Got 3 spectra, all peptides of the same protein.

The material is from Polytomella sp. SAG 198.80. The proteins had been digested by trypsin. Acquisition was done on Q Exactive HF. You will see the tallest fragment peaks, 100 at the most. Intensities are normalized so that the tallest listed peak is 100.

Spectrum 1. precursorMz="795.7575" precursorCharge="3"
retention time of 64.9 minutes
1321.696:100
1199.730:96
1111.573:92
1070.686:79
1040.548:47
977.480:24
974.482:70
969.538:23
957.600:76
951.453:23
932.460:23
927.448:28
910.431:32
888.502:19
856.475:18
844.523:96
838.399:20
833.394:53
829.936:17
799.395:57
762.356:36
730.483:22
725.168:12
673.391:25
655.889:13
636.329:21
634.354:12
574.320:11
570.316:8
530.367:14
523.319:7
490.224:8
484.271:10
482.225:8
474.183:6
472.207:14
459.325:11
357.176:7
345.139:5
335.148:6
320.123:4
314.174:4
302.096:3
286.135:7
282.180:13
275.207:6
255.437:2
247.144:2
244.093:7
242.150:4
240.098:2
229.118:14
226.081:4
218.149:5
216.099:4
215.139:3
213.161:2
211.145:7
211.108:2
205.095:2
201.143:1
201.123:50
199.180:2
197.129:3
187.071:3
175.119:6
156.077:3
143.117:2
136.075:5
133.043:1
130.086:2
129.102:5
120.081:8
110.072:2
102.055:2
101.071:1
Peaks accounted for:
275.207  y(2)
459.325  y(4)
530.367  y(5)
730.483  y(7)
844.523  y(8)
957.600  y(9)
1070.686  y(10)
1199.730  y(11)
229.118  b(2)
472.207  b(4)
129.102  y(1)-H2O
130.086  y(1)-NH3
655.889  y(12)-NH3++
211.108  b(2)-H2O
1111.573  b(20)-NH3++
201.123  a(2)
216.099  internal NT
226.081  internal EN-H2O
242.150  internal LQ
244.093  internal EN
345.139  internal ENT
357.176  internal LEN
474.183  internal ENTE
101.071  Q immonium
102.055  E immonium
Proposed peptide: DLENTENELQELLNSLAALKK
Certainty: 0.99

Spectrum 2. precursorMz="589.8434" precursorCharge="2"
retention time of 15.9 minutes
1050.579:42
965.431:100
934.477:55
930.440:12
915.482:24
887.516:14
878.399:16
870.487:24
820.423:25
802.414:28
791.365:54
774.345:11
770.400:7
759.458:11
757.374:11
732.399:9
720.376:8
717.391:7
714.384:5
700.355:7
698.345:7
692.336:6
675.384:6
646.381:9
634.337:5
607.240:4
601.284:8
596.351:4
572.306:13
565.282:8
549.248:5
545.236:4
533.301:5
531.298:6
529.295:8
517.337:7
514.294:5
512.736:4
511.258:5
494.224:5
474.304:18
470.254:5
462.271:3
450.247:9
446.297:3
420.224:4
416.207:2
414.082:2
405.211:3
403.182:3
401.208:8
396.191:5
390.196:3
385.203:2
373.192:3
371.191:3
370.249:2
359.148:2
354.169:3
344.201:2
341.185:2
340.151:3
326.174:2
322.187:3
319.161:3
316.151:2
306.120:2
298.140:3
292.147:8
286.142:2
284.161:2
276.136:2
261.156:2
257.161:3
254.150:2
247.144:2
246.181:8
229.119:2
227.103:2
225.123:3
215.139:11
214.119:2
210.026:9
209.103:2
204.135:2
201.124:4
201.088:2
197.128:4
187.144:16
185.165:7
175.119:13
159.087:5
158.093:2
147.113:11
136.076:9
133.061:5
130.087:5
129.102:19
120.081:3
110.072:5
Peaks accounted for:
147.113  y(1)
246.181  y(2)
446.297  y(4)
517.337  y(5)
646.381  y(6)
759.458  y(7)
887.516  y(8)
1050.579  y(9)
420.224  b(3)
533.301  b(4)
820.423  b(7)
129.102  y(1)-H2O
130.087  y(1)-NH3
870.487  y(8)-NH3
802.414  b(7)-H2O
915.482  b(8)-H2O
371.191  internal QLE
405.211  internal YQL
136.076  Y immonium
Proposed peptide: KYQLEASIVK
Certainty: 0.99
Likely also present: TLSSPEDQFR/2 at m/z 590.29, with y(1) 175.119, b(2) 215.139, y(2) 322.187, y(3) 450.247, y(6) 791.365, y(7) 878.399, y(8) 965.431

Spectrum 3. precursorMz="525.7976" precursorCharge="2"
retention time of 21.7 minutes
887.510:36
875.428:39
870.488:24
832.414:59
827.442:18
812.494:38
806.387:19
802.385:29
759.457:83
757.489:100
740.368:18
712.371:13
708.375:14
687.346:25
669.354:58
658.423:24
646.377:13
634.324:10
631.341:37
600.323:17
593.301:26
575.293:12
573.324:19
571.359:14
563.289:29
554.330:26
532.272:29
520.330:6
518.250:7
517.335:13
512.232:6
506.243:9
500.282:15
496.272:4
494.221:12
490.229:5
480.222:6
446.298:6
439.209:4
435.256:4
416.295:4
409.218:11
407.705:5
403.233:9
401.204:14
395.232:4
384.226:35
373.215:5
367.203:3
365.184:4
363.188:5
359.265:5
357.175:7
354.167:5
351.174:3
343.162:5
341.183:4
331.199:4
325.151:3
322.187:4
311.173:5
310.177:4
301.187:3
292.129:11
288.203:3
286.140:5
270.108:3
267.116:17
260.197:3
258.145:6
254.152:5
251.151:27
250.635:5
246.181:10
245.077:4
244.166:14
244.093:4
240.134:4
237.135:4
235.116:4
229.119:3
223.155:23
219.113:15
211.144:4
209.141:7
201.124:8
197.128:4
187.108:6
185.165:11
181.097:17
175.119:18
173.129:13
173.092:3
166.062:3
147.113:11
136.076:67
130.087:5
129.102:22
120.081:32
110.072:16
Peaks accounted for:
147.113  y(1)
246.181  y(2)
359.265  y(3)
446.298  y(4)
517.335  y(5)
646.377  y(6)
759.457  y(7)
292.129  b(2)
129.102  y(1)-H2O
130.087  y(1)-NH3
870.488  y(8)-NH3
435.256  y(8)-H2O++
136.076  Y immonium
Proposed peptide: YQLEASIVK
Certainty: 0.99

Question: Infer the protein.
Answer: Prefoldin subunit 4 (PPAR00522_LOCUS14444, A0A7S0V407, Polytomella parva).

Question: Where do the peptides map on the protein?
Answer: KYQLEASIVK (28-37), YQLEASIVK (29-37), DLENTENELQELLNSLAALKK (90-110).

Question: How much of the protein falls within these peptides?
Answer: They cover 31 of 129 residues (24%).